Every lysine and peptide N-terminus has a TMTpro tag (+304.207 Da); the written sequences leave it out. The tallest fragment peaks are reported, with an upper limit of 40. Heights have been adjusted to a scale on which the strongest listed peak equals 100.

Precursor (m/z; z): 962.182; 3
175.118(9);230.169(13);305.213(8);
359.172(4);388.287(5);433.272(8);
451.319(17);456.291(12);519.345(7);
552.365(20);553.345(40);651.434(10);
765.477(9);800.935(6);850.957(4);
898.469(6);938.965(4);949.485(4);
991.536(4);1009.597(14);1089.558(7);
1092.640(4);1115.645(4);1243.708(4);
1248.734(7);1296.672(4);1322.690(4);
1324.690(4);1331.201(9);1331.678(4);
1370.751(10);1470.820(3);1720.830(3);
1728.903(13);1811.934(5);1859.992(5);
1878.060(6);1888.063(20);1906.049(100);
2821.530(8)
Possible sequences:
1) QFNKEDTQEM(+15.99)PFNVTK, probability 99%
Modifications: oxidation on M10
Elemental formula: C109[13C]21H205N25[15N]6O39S
Monoisotopic mass: 2883.5258 Da
Protein match: NK13 (Serpinb6b, O08804)
Residues: 178-193
Protein's organism: Mus musculus
Neutral mass: 2883.524 Da
Stretches of unproven order: F2-D6, T7-E9, P11-F12
Explained peaks:
175.118(9) (unknown);230.169(13) (unknown);305.213(8) (intact tag);
359.172(4) (PFN internal);388.287(5) (unknown);433.272(8) (b1);
451.319(17) (y1);456.291(12) (unknown);519.345(7) (unknown);
552.365(20) (y2);553.345(40) (unknown);651.434(10) (y3);
765.477(9) (y4);800.935(6) (unknown);850.957(4) (unknown);
898.469(6) (unknown);938.965(4) (unknown);949.485(4) (unknown);
991.536(4) (unknown);1009.597(14) (y6);1089.558(7) (unknown);
1092.640(4) (y7-CH4SO);1115.645(4) (unknown);1243.708(4) (unknown);
1248.734(7) (unknown);1296.672(4) (unknown);1322.690(4) (unknown);
1324.690(4) (unknown);1331.201(9) (unknown);1331.678(4) (unknown);
1370.751(10) (b6);1470.820(3) (unknown);1720.830(3) (unknown);
1728.903(13) (b9);1811.934(5) (b10-CH4SO);1859.992(5) (unknown);
1878.060(6) (unknown);1888.063(20) (unknown);1906.049(100) (unknown);
2821.530(8) (unknown)

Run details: The origin of the sample is Mus musculus. The sample: strain: C57BL/6J; genotype: wild type; mixed in run: ages 6, 15, 24 and 30 months. Proteins were proteolysed with trypsin. Instrument for these spectra: Orbitrap Fusion Lumos.